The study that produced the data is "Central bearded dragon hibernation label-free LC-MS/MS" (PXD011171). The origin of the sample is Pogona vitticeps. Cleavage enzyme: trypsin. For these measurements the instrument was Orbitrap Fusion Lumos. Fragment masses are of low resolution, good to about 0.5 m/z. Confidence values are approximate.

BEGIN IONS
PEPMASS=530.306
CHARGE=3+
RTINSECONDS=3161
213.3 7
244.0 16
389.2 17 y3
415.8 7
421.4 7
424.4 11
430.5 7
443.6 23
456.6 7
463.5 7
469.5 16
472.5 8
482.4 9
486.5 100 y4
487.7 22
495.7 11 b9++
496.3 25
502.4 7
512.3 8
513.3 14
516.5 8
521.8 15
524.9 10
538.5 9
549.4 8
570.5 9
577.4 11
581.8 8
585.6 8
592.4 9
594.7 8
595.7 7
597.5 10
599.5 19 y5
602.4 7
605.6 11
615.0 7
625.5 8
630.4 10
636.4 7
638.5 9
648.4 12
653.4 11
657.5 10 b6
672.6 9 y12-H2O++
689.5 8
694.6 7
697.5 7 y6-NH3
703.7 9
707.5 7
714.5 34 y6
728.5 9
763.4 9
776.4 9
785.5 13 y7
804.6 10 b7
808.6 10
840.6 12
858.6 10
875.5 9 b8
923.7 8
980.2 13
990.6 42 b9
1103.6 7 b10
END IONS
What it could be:
  KVKVSDFADIPTLR | 99%
Theoretical neutral mass: 1587.8984 Da
Bonds covered: 6 of 13
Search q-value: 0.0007
Protein: Mimecan (OGN, A0A6J0UNM0)
Measured neutral mass: 1587.896 Da
Residues whose order the peaks leave open: K1-D6, T12-R14